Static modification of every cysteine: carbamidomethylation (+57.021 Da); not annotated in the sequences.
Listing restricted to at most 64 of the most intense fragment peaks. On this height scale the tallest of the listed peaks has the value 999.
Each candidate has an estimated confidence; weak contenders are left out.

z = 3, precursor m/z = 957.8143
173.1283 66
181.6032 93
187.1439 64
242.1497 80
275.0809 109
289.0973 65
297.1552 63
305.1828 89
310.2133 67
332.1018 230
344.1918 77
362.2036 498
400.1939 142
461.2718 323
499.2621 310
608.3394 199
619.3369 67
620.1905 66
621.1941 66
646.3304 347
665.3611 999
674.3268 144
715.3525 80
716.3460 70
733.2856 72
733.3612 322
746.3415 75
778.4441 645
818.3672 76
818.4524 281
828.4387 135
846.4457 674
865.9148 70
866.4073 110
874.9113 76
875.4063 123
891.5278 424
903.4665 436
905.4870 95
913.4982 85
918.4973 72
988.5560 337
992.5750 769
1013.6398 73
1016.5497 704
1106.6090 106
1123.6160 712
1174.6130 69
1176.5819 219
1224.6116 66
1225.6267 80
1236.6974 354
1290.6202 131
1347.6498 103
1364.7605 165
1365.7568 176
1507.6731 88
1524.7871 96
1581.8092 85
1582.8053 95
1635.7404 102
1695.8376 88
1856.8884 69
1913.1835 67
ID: RQDVFSLGICNGCQLMTLIGFVGSAK, near certain
Molecular formula: C124H203N35O37S3
Theoretical neutral mass: 2870.4241 Da
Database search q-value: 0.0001
Protein: Phosphoribosylformylglycinamidine synthase (Pfas, P35421)
Location: 1171-1196
Organism: Drosophila melanogaster
Observed mass: 2870.421 Da
Stretches of unproven order: R1-D3, S24-K26
Identified fragments: {"y7+": 665.36, "y10+": 992.58, "y11+": 1123.62, "b9+": 1016.55, "b7+": 846.45, "y8+": 778.44, "y4+": 362.20, "b8+": 903.47, "y9+": 891.53, "y12+": 1236.70, "b5+": 646.33, "a9+": 988.56, "y5+": 461.27, "b6+": 733.36, "b4+": 499.26, "a7+": 818.45, "internal CNG": 332.10, "b10+": 1176.58, "y6+": 608.34, "y13+ iso1": 1365.76, "y13+": 1364.76, "b12++": 674.33, "b3+": 400.19, "b7-H2O+": 828.44, "b11+": 1290.62, "b15++ iso1": 875.41, "b15-NH3++": 866.41, "internal CN": 275.08, "b12+": 1347.65, "b14+": 1635.74, "y14+": 1524.79, "y15+ iso1": 1582.81, "y4++": 181.60, "y3+": 305.18, "y16+": 1695.84, "b13+": 1507.67, "y15+": 1581.81, "b6-H2O+": 715.35, "internal QL": 242.15, "y4-H2O+": 344.19, "b15++": 874.91, "b14++": 818.37, "b15-H2O++": 865.91, "internal CQ": 289.10}

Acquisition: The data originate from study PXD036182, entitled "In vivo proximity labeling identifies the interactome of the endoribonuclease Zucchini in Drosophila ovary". Biological source: Drosophila melanogaster. TurboID proximity labeling in Drosophila ovaries was used to map the proximal proteome of the piRNA biogenesis endoribonuclease Zucchini (Zuc). Biotinylated peptides from ovaries expressing Zuc-TurboID were compared with a control TurboID construct, here a nuclear export signal (NES) TurboID. Conditions of this sample: material: ovary; genotype: transgenic Zucchini-TurboID; treatment: bait: Zucchini-TurboID; extract: streptavidin-enriched biotinylated peptides. The digesting enzyme was trypsin. Acquisition details: instrument Orbitrap Eclipse, fragmentation HCD.